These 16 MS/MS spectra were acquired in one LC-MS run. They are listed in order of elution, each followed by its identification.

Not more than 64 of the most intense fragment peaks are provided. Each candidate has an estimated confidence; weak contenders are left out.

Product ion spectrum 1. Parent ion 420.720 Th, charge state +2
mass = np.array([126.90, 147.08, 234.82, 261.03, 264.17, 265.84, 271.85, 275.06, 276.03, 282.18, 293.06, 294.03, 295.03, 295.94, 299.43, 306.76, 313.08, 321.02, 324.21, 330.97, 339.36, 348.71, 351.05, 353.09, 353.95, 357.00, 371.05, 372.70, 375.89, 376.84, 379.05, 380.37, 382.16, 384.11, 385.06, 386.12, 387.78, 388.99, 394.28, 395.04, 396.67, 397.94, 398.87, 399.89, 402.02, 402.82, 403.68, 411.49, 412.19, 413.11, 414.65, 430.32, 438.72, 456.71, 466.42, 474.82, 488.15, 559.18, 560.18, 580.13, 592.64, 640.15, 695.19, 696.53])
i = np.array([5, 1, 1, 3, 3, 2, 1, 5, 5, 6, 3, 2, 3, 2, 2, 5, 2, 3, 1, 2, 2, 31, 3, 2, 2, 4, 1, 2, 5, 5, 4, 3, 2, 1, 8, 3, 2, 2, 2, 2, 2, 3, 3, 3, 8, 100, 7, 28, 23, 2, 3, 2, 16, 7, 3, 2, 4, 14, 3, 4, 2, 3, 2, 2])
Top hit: SGHALNNK, 99%
Bond coverage: 4 of 7 | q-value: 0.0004 | Residues the ladder does not order: S1-G2, L5-N6, N7-K8
Fragment ions: 126.90 is b_2-H2O | 261.03 is y_2 | 348.71 is y_6++ | 353.09 is b_4 | 411.49 is p-H2O++ | 488.15 is y_4 | 559.18 is y_5 | 560.18 is y_5 M+1 | 580.13 is b_6

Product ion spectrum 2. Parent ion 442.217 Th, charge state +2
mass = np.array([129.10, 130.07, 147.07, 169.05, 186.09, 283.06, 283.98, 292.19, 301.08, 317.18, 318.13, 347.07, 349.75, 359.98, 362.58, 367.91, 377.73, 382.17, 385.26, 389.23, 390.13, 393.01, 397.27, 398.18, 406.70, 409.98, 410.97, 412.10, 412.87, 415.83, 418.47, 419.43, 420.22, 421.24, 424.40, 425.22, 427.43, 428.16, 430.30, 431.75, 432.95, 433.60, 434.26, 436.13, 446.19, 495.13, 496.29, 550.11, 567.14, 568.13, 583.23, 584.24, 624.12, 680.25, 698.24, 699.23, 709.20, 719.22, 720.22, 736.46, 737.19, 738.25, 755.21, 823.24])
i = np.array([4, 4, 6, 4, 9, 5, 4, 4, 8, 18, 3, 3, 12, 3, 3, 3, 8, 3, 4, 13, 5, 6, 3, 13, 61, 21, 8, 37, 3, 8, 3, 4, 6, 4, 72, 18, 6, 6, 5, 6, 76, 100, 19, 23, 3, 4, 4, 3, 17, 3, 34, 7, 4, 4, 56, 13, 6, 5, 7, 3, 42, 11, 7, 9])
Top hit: ANDHEGLK, 99%
Bond coverage: 7 of 7 | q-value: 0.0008 | Residues the ladder does not order: none
Fragment ions: 129.10 is y_1-H2O | 147.07 is y_1 | 169.05 is b_2-NH3 | 186.09 is b_2 | 283.06 is b_3-H2O | 301.08 is b_3 | 317.18 is y_3 | 349.75 is y_6++ | 406.70 is y_7++ | 428.16 is y_4-H2O | 433.60 is p-H2O++ | 446.19 is y_4 | 550.11 is b_5-NH3 | 567.14 is b_5 | 568.13 is b_5 M+1 | 583.23 is y_5 | 584.24 is y_5 M+1 | 624.12 is b_6 | 680.25 is y_6-H2O | 698.24 is y_6 | 699.23 is y_6 M+1 | 719.22 is b_7-H2O | 720.22 is b_7-NH3 | 737.19 is b_7 | 738.25 is b_7 M+1

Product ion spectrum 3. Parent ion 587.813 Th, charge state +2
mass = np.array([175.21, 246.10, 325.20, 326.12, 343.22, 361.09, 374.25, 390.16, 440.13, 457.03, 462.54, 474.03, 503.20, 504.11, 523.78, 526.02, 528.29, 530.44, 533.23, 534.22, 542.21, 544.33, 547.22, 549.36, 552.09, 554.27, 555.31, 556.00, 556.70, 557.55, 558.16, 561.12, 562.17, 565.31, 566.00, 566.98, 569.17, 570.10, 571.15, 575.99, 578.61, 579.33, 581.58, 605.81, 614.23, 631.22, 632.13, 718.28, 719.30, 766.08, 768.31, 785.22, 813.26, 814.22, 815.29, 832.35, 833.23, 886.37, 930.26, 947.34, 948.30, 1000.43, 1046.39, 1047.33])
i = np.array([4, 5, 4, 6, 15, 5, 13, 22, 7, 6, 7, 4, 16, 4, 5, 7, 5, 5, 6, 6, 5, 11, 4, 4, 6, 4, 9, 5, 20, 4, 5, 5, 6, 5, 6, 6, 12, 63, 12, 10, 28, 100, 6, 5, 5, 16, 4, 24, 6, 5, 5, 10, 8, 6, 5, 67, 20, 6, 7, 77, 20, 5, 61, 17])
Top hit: KVDNSQITNR, 99%
Bond coverage: 9 of 9 | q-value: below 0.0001 | Residues the ladder does not order: none
Fragment ions: 325.20 is b_3-H2O | 326.12 is b_3-NH3 | 343.22 is b_3 | 390.16 is y_3 | 440.13 is b_4-NH3 | 457.03 is b_4 | 503.20 is y_4 | 504.11 is y_4 M+1 | 523.78 is y_9++ | 544.33 is b_5 | 578.61 is p-H2O++ | 614.23 is y_5-NH3 | 631.22 is y_5 | 632.13 is y_5 M+1 | 718.28 is y_6 | 719.30 is y_6 M+1 | 768.31 is b_7-NH3 | 785.22 is b_7 | 832.35 is y_7 | 833.23 is y_7 M+1 | 886.37 is b_8 | 930.26 is y_8-NH3 | 947.34 is y_8 | 948.30 is y_8 M+1 | 1000.43 is b_9 | 1046.39 is y_9 | 1047.33 is y_9 M+1

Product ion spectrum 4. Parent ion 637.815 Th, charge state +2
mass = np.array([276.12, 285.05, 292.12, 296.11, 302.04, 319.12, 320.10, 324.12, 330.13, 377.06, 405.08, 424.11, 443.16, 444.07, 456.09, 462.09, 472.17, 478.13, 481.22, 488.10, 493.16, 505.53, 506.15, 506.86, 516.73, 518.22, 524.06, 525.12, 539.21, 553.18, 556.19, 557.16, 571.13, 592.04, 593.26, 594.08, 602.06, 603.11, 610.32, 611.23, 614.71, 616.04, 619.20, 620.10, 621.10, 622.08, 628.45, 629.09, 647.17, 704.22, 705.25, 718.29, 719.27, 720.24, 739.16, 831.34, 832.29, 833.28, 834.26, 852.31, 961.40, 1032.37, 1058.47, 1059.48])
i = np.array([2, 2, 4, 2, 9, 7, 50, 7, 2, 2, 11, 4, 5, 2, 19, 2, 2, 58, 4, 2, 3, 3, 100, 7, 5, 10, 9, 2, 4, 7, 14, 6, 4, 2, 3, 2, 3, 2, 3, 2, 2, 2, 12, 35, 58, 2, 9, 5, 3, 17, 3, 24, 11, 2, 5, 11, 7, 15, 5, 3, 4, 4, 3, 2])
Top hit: ELAQEGEITER, 90%
Bond coverage: 7 of 10 | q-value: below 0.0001 | Residues the ladder does not order: E1-L2, T9-R11
Fragment ions: 296.11 is b_3-H2O | 324.12 is y_5++ | 405.08 is y_3 | 424.11 is b_4-H2O | 481.22 is y_8++ | 516.73 is y_9++ | 518.22 is y_4 | 553.18 is b_5-H2O | 571.13 is b_5 | 647.17 is y_5 | 704.22 is y_6 | 705.25 is y_6 M+1 | 739.16 is b_7-H2O | 833.28 is y_7 | 834.26 is y_7 M+1 | 852.31 is b_8-H2O | 961.40 is y_8 | 1032.37 is y_9

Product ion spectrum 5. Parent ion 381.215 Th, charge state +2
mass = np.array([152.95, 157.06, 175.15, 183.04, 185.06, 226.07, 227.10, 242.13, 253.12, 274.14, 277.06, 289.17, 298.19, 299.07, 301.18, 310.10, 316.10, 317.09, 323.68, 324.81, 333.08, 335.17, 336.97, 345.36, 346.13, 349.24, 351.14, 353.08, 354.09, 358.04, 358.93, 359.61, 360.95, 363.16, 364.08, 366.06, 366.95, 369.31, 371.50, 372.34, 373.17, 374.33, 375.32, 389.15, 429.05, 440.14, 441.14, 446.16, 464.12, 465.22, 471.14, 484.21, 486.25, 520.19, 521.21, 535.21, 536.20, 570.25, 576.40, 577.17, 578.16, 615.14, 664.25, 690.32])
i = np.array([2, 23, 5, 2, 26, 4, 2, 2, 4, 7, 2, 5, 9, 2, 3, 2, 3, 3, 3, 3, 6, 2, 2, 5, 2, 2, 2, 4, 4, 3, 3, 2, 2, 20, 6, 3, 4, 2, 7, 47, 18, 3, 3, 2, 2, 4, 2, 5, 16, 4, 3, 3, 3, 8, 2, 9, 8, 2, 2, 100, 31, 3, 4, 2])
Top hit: ALLMGEK, 95%
Bond coverage: 4 of 6 | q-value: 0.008 | Residues the ladder does not order: A1-L2, E6-K7
Fragment ions: 157.06 is a_2 | 185.06 is b_2 | 298.19 is b_3 | 316.10 is y_3-NH3 | 333.08 is y_3 | 372.34 is p-H2O++ | 446.16 is y_4-H2O | 464.12 is y_4 | 465.22 is y_4 M+1 | 486.25 is b_5 | 577.17 is y_5 | 578.16 is y_5 M+1

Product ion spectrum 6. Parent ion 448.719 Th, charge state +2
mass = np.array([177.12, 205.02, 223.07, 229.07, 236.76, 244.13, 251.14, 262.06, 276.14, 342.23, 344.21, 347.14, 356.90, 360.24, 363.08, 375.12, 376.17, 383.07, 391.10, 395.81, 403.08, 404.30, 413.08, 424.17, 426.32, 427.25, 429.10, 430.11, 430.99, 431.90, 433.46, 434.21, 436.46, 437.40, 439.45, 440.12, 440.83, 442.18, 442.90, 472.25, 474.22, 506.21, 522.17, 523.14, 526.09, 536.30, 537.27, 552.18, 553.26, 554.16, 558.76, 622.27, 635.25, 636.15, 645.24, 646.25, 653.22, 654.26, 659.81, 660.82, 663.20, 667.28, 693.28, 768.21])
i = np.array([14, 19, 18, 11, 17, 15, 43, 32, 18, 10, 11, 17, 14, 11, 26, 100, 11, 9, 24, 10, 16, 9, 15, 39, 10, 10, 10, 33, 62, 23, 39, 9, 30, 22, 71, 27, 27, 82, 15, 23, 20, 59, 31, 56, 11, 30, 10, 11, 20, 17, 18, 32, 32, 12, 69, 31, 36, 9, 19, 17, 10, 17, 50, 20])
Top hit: AGDFMLSR, 99%
Bond coverage: 5 of 7 | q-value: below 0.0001 | Residues the ladder does not order: A1-G2, S7-R8
Fragment ions: 244.13 is b_3 | 262.06 is y_2 | 375.12 is y_3 | 376.17 is y_3 M+1 | 391.10 is b_4 | 439.45 is p-H2O++ | 506.21 is y_4 | 522.17 is b_5 | 635.25 is b_6 | 636.15 is b_6 M+1 | 653.22 is y_5 | 654.26 is y_5 M+1 | 768.21 is y_6

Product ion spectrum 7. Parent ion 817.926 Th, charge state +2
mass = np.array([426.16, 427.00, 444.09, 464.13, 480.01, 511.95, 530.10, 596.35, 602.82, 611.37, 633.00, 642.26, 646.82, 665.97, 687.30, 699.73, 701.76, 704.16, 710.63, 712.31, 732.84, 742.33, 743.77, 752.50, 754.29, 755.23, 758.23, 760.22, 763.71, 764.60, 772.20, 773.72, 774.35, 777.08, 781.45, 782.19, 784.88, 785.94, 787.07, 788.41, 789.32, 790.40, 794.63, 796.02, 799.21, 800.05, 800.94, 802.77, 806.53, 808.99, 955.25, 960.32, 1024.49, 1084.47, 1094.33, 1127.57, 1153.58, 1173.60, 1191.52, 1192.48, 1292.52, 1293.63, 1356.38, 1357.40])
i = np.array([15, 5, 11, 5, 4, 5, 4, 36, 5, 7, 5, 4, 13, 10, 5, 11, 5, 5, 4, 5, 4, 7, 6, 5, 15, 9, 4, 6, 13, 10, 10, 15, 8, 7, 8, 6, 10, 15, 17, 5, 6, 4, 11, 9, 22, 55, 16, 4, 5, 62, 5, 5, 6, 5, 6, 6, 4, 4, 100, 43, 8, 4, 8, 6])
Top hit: LTGATPPDTGIFGIM[+15.9949]K, 90%
Bond coverage: 6 of 15 | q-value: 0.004 | Residues the ladder does not order: L1-A4, P7-T9, G10-I11, G13-K16
Fragment ions: 426.16 is b_5-H2O | 427.00 is b_5-H2O M+1 | 444.09 is b_5 | 464.13 is y_4 | 596.35 is y_11++ | 611.37 is y_5 | 646.82 is y_12++ | 781.45 is y_7 | 808.99 is p-H2O++ | 1024.49 is b_11 | 1094.33 is y_10 | 1153.58 is b_12-H2O | 1173.60 is y_11-H2O | 1191.52 is y_11 | 1192.48 is y_11 M+1 | 1292.52 is y_12 | 1293.63 is y_12 M+1

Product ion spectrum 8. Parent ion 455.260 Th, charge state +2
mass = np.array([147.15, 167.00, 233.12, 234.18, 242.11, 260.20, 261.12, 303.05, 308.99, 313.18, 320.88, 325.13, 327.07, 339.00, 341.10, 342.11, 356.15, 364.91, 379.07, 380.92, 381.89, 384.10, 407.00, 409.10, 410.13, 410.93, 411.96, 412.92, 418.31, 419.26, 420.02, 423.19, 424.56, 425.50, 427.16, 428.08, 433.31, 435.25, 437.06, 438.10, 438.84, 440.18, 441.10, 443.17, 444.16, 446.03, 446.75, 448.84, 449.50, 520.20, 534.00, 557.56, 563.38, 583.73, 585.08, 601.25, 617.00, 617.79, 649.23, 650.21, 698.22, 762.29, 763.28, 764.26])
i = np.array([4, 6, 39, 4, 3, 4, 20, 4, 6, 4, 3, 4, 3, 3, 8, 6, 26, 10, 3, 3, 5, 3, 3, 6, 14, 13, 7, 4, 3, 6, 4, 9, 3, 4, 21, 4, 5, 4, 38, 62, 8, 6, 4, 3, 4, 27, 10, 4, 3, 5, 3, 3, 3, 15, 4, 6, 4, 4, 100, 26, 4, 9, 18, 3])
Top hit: FLEM[+15.9949]LLK, 95%
Bond coverage: 5 of 6 | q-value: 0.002 | Residues the ladder does not order: M4-L5
Fragment ions: 147.15 is y_1 | 233.12 is a_2 | 242.11 is y_2-H2O | 260.20 is y_2 | 261.12 is b_2 | 356.15 is y_3-NH3 | 446.03 is p-H2O++ | 520.20 is y_4 | 649.23 is y_5 | 762.29 is y_6 | 763.28 is b_6 | 764.26 is b_6 M+1

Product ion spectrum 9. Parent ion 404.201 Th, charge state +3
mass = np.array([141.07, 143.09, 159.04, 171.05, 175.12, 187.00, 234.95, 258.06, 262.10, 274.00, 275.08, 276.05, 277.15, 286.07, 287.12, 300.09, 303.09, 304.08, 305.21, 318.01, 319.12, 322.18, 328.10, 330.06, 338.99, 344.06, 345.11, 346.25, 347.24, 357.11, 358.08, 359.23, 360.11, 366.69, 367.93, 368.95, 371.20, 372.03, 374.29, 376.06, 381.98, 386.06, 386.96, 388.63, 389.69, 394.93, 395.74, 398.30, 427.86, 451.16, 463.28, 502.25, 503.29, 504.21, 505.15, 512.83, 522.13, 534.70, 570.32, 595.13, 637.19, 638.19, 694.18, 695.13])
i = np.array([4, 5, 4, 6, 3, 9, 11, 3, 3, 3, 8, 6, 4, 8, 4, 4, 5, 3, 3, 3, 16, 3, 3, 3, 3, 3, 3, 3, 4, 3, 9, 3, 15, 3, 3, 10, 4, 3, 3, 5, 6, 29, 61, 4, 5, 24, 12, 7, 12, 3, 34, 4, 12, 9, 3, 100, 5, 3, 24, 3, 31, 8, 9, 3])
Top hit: ADVAFEFFHK, 99%
Bond coverage: 4 of 9 | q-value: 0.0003 | Residues the ladder does not order: F5-K10
Fragment ions: 159.04 is a_2 | 187.00 is b_2 | 258.06 is a_3 | 286.07 is b_3 | 357.11 is b_4 | 427.86 is y_6++ | 463.28 is y_7++ | 512.83 is y_8++ | 570.32 is y_9++

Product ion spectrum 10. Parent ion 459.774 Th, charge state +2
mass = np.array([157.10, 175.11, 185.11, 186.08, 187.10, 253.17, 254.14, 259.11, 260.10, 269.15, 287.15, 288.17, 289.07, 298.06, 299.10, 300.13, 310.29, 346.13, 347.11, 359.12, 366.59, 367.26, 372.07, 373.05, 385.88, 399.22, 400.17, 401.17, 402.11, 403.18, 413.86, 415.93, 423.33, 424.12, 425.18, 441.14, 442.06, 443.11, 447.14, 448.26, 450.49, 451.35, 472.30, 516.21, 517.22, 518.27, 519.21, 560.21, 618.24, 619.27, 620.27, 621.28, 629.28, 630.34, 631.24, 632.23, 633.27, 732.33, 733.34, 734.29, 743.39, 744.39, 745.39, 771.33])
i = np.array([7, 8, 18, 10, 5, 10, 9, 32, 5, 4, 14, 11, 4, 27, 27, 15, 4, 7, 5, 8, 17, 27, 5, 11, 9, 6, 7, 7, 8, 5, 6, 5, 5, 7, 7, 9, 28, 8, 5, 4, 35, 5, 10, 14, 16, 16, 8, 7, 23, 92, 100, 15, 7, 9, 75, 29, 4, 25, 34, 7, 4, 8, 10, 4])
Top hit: GEIFLALR, 99%
Bond coverage: 6 of 7 | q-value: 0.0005 | Residues the ladder does not order: G1-E2
Fragment ions: 157.10 is y_1-H2O | 175.11 is y_1 | 310.29 is y_5++ | 359.12 is y_3 | 447.14 is b_4 | 450.49 is p-H2O++ | 472.30 is y_4 | 560.21 is b_5 | 619.27 is y_5 | 631.24 is b_6 | 632.23 is b_6 M+1 | 732.33 is y_6 | 744.39 is b_7

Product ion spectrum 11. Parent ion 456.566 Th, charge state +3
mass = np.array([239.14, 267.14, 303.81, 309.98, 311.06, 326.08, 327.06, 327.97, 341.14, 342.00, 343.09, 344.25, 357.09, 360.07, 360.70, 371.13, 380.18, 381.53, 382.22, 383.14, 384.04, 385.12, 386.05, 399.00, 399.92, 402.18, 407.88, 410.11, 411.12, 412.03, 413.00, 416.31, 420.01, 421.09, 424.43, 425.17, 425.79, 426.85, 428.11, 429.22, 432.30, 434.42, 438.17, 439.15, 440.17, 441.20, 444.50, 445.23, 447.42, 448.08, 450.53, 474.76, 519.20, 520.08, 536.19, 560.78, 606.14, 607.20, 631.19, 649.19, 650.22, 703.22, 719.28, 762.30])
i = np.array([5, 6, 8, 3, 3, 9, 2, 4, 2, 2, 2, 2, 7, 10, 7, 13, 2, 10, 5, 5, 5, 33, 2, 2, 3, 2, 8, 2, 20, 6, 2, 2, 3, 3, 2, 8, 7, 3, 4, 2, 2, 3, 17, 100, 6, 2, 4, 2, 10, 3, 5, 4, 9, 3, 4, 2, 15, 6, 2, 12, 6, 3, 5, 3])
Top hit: TFSEAIISGEWK, 90%
Bond coverage: 4 of 11 | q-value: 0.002 | Residues the ladder does not order: T1-A5, G9-K12
Fragment ions: 360.07 is y_6++ | 381.53 is b_7++ | 407.88 is y_7-H2O++ | 425.17 is b_8++ | 519.20 is y_4 | 520.08 is y_4 M+1 | 536.19 is b_5 | 606.14 is y_5 | 607.20 is y_5 M+1 | 649.19 is b_6 | 650.22 is b_6 M+1 | 719.28 is y_6 | 762.30 is b_7

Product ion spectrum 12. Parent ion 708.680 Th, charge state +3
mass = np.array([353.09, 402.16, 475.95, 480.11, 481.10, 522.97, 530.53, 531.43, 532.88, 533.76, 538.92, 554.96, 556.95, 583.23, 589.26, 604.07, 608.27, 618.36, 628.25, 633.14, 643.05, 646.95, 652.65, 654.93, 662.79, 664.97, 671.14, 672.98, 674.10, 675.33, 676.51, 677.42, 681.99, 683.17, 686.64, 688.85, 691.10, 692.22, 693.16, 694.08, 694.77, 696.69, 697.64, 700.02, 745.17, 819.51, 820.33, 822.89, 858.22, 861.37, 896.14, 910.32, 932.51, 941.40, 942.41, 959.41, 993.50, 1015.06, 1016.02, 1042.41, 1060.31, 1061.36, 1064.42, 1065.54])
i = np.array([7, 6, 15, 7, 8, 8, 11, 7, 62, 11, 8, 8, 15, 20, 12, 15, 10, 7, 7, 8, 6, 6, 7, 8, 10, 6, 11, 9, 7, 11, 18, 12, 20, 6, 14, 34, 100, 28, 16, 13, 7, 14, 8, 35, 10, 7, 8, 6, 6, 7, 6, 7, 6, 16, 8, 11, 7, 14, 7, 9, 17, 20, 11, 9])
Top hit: VISTQDTDVTPFDPGAFASR, 90%
Bond coverage: 6 of 19 | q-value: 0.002 | Residues the ladder does not order: V1-D8, P11-F12, D13-P14, G15-A16, F17-R20
Fragment ions: 480.11 is y_4 | 532.88 is y_10++ | 583.23 is y_11++ | 608.27 is y_6 | 633.14 is y_12++ | 820.33 is y_8 | 822.89 is b_16++ | 941.40 is b_9-H2O | 959.41 is b_9 | 1064.42 is y_10 | 1065.54 is y_10 M+1

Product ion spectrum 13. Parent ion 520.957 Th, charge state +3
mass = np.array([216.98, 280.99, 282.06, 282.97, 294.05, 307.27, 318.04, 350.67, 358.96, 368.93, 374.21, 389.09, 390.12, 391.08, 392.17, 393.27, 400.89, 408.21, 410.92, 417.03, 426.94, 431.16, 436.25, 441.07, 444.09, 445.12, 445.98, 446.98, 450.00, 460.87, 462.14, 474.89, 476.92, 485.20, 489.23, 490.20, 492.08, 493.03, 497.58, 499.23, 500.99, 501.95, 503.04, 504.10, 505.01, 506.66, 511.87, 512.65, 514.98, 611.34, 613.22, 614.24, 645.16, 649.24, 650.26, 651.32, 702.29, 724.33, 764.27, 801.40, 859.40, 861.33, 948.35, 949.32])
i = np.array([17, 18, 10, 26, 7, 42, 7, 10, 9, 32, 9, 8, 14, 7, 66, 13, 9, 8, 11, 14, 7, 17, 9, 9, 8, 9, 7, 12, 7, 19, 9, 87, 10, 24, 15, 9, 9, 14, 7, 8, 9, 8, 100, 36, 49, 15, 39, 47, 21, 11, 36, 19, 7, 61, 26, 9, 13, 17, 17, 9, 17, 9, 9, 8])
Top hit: LPLFYNLSPVNQR, 90%
Bond coverage: 4 of 12 | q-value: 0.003 | Residues the ladder does not order: P2-L7, P9-V10, N11-R13
Fragment ions: 307.27 is y_5++ | 350.67 is y_6++ | 417.03 is y_3 | 431.16 is b_7++ | 474.89 is b_8++ | 499.23 is y_4-NH3 | 613.22 is y_5 | 614.24 is y_5 M+1 | 724.33 is y_12++ | 861.33 is b_7 | 948.35 is b_8

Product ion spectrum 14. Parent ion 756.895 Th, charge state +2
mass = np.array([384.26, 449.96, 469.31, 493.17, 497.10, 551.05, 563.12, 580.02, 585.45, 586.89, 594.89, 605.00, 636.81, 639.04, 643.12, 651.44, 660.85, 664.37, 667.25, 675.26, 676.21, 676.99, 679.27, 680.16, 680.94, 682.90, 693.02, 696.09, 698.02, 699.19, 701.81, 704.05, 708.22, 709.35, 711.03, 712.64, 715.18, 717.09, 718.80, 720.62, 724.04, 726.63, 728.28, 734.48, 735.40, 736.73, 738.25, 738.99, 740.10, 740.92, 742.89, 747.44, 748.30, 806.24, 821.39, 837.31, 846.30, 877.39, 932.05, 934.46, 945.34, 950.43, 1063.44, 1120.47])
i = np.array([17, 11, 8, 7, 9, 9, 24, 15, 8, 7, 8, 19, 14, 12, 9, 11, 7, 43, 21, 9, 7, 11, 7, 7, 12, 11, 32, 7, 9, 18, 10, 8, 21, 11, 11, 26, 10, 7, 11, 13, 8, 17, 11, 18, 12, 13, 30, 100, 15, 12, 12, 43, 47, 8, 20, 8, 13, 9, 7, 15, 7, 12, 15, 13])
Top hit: ANPDAVVVAIIC[+57.0215]DR, 99%
Bond coverage: 6 of 13 | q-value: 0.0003 | Residues the ladder does not order: A1-N2, P3-V6, V8-A9, C12-R14
Fragment ions: 449.96 is y_3 | 551.05 is b_6-NH3 | 563.12 is y_4 | 664.37 is y_12++ | 667.25 is b_7 | 676.21 is y_5 | 837.31 is b_9 | 846.30 is y_7 | 945.34 is y_8 | 950.43 is b_10 | 1063.44 is b_11

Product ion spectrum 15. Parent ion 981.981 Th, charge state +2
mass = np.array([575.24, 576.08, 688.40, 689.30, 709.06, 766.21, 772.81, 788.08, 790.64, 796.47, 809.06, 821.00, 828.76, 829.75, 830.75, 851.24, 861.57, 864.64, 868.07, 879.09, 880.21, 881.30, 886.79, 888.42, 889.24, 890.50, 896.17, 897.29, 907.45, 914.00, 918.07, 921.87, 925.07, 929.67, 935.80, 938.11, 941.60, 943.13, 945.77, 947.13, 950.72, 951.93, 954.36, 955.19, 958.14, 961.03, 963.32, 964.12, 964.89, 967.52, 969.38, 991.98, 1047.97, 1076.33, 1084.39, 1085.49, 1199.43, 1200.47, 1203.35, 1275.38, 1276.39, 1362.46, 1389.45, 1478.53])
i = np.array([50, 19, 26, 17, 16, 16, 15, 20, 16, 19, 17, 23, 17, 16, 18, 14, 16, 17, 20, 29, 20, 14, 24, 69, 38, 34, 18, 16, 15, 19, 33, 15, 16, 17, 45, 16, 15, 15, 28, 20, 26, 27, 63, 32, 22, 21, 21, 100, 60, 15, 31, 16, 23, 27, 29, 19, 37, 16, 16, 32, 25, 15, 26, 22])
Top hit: DAWLDYDPVSLISQGQR, 90%
Bond coverage: 6 of 16 | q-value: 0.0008 | Residues the ladder does not order: D1-D5, P8-V9, S10-L11, S13-R17
Fragment ions: 575.24 is y_5 | 576.08 is y_5 M+1 | 688.40 is y_6 | 851.24 is a_7 | 879.09 is b_7 | 880.21 is b_7 M+1 | 888.42 is y_8 | 889.24 is y_8 M+1 | 958.14 is b_8-H2O | 1084.39 is y_10 | 1085.49 is y_10 M+1 | 1199.43 is y_11 | 1200.47 is y_11 M+1 | 1275.38 is b_11 | 1276.39 is b_11 M+1 | 1362.46 is y_12

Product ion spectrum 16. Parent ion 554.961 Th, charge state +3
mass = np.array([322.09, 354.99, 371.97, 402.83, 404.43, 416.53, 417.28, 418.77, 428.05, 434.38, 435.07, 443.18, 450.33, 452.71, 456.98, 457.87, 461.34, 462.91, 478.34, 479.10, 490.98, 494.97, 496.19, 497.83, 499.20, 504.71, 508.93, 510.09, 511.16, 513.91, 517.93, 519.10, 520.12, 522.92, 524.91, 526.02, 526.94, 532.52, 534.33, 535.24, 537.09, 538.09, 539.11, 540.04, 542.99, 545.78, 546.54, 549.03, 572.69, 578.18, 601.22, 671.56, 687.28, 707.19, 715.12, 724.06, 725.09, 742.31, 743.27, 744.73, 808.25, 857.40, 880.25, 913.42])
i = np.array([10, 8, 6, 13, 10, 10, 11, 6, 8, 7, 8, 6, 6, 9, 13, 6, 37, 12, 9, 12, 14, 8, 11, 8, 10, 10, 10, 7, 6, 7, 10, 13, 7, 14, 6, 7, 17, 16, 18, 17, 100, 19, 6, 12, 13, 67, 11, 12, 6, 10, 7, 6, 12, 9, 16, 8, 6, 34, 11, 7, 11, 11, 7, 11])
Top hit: TDDILAILTEQQFR, 99%
Bond coverage: 8 of 13 | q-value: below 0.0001 | Residues the ladder does not order: T1-D2, D3-A6, F13-R14
Fragment ions: 322.09 is y_2 | 371.97 is b_7++ | 450.33 is y_3 | 461.34 is y_7++ | 479.10 is b_9++ | 517.93 is y_8++ | 549.03 is p-H2O+++ | 578.18 is y_4 | 671.56 is b_12++ | 707.19 is y_5 | 724.06 is y_12++ | 742.31 is b_7 | 743.27 is b_7 M+1 | 808.25 is y_6

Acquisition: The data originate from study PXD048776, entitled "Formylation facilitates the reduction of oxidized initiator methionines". Biological source: Escherichia coli. Conditions of this sample: method: C18 nanoLC, Orbitrap Fusion Lumos, positive mode, DDA CID. Digestion: trypsin. Fragmentation by CID. Fragments were measured at unit resolution, so match them within 0.5 m/z.